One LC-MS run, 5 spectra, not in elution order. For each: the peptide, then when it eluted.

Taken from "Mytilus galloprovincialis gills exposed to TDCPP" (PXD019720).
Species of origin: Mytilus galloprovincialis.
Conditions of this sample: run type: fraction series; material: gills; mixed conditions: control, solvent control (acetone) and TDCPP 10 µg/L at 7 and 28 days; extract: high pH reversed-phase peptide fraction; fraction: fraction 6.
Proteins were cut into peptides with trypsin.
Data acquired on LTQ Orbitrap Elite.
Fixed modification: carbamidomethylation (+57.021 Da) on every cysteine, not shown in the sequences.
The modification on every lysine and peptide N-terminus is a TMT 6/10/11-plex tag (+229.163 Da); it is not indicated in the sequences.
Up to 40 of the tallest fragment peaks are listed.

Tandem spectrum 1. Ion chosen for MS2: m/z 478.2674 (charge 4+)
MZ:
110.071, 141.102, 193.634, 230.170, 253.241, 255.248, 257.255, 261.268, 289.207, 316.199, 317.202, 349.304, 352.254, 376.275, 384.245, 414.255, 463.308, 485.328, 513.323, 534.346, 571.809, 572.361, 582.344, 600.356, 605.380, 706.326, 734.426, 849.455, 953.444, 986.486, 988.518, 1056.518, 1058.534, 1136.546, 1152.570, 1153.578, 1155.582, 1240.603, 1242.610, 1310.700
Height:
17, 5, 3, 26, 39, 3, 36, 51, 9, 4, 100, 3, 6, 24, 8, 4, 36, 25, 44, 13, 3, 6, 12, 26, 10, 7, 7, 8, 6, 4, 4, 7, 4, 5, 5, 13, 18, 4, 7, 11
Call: SPVSPAHRDEAASK
Confidence in the match: near certain
Annotated peaks: 110.071 -> imm H, 230.170 -> whole tag, 289.207 -> a1, 317.202 -> b1, 376.275 -> y1, 414.255 -> b2, 463.308 -> y2, 485.328 -> a3, 513.323 -> b3, 534.346 -> y3, 571.809 -> y8^2, 572.361 -> a4, 582.344 -> b4-18, 600.356 -> b4, 605.380 -> y4, 706.326 -> internal PAHRDE, 734.426 -> y5, 849.455 -> y6, 988.518 -> y7-17, 1310.700 -> y10
RT (min): 35.2

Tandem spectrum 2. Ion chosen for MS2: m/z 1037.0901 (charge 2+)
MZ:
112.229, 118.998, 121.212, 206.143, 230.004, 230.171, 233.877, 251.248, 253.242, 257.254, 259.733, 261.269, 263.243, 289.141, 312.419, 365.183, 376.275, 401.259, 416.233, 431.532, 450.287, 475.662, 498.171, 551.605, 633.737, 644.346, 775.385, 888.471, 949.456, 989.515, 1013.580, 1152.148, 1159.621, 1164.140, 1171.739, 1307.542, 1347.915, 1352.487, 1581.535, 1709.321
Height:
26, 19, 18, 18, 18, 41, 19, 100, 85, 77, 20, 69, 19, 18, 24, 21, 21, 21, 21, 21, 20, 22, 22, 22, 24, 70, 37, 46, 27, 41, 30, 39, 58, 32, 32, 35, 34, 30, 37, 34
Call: EGLDMLTIGYVIYK
Confidence in the match: near certain
Annotated peaks: 230.171 -> whole tag, 376.275 -> y1, 416.233 -> b2, 644.346 -> b4, 775.385 -> b5, 888.471 -> b6, 989.515 -> b7, 1159.621 -> b9
RT (min): 213.4

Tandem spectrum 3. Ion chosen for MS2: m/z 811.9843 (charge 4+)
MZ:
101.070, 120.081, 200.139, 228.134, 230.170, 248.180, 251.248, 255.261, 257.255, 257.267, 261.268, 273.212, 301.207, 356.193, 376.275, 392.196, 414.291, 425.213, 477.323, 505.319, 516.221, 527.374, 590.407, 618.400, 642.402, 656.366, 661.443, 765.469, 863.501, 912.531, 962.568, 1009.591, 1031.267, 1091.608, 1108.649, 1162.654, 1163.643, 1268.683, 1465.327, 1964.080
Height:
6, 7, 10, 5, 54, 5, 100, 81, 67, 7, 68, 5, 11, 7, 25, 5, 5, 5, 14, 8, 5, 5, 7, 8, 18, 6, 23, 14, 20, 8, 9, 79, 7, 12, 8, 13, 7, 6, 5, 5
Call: ALLDKEVLEQQKAEVSDALTK
Confidence in the match: near certain
Annotated peaks: 101.070 -> imm Q, 230.170 -> whole tag, 273.212 -> a1, 301.207 -> b1, 376.275 -> y1, 414.291 -> b2, 477.323 -> y2, 527.374 -> b3, 590.407 -> y3, 642.402 -> b4, 661.443 -> y4, 863.501 -> y6, 962.568 -> y7, 1091.608 -> y8, 1162.654 -> y9
RT (min): 165.6

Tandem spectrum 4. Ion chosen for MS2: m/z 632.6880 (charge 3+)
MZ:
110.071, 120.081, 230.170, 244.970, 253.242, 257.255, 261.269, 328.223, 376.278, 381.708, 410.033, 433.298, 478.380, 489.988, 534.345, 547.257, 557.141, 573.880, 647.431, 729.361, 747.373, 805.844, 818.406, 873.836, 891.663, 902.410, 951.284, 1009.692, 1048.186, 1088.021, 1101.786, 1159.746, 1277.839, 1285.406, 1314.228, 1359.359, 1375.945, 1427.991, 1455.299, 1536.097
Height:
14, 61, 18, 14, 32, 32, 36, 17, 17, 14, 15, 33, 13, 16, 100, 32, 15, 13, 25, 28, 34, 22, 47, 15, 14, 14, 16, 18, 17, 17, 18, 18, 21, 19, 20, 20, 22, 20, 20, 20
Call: SDDISALGNFITGK
Confidence in the match: near certain
Annotated peaks: 120.081 -> imm F, 230.170 -> whole tag, 376.278 -> y1, 433.298 -> y2, 534.345 -> y3, 547.257 -> b3, 647.431 -> y4, 729.361 -> b5-18, 747.373 -> b5, 818.406 -> b6
RT (min): 183.4

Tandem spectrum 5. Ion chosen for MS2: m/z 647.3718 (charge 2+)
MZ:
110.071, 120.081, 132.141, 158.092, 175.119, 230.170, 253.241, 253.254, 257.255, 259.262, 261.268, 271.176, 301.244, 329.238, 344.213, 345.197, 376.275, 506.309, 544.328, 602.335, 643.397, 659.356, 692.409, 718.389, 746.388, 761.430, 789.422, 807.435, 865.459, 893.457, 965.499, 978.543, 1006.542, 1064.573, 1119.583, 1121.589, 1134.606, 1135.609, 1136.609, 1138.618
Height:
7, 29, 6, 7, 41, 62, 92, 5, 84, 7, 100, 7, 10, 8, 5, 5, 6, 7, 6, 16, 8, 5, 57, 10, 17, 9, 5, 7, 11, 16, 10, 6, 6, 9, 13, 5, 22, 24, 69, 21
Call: LSNDSFLLR
Confidence in the match: near certain
Annotated peaks: 120.081 -> imm F, 158.092 -> y1-17, 175.119 -> y1, 230.170 -> whole tag, 271.176 -> y2-17, 544.328 -> b3, 659.356 -> b4, 718.389 -> a5, 746.388 -> b5, 865.459 -> a6, 893.457 -> b6, 978.543 -> a7, 1006.542 -> b7
RT (min): 137.6